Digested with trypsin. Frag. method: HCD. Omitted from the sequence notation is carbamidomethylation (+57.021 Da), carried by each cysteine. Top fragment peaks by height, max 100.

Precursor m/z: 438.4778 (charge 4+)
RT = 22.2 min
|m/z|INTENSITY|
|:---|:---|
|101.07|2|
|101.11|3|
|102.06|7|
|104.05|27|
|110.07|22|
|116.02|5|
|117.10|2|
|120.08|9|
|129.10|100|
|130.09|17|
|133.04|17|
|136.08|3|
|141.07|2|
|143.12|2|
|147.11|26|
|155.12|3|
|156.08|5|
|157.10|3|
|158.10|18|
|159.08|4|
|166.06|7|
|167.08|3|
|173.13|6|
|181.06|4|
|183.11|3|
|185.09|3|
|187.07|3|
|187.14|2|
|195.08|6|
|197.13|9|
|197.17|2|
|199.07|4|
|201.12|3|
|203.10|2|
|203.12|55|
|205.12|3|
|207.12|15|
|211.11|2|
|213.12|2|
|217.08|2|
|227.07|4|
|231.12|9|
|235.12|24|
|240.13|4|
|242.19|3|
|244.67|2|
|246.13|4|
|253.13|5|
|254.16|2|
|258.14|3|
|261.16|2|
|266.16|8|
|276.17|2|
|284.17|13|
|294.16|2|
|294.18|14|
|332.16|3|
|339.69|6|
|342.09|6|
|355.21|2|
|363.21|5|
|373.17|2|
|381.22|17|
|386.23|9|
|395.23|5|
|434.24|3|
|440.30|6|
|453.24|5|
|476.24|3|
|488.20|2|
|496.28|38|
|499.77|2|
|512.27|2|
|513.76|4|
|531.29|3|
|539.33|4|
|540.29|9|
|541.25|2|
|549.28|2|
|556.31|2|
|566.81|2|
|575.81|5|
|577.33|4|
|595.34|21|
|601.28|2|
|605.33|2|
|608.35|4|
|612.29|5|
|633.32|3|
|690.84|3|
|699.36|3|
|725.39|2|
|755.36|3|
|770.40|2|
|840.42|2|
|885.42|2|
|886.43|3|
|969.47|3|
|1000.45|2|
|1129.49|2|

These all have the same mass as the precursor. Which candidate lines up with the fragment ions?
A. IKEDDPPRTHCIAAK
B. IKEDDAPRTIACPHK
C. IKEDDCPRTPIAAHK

B, IKEDDAPRTIACPHK.

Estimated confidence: almost certain, 99%
Peak labels: 129.10 [y1-H2O], 147.11 [y1], 235.12 [b4-NH3^2+], 110.07 [imm H], 130.09 [y1-NH3], 133.04 [imm C(cam)], 381.22 [y3], 284.17 [y2], 540.29 [y9^2+], 266.16 [y2-H2O], 102.06 [imm E], 575.81 [y10^2+], 612.29 [y5], 363.21 [y3-H2O], 539.33 [internal-PRTIA], 513.76 [b9^2+], 633.32 [y11^2+], 242.19 [b2], 531.29 [y9-H2O^2+], 690.84 [y12^2+], 755.36 [y13^2+], 101.11 [imm K], 699.36 [internal-PRTIAC], 601.28 [b5], 541.25 [y4], 488.20 [internal-KEDD], 566.81 [y10-H2O^2+], 355.21 [internal-PRT], 373.17 [internal-KED]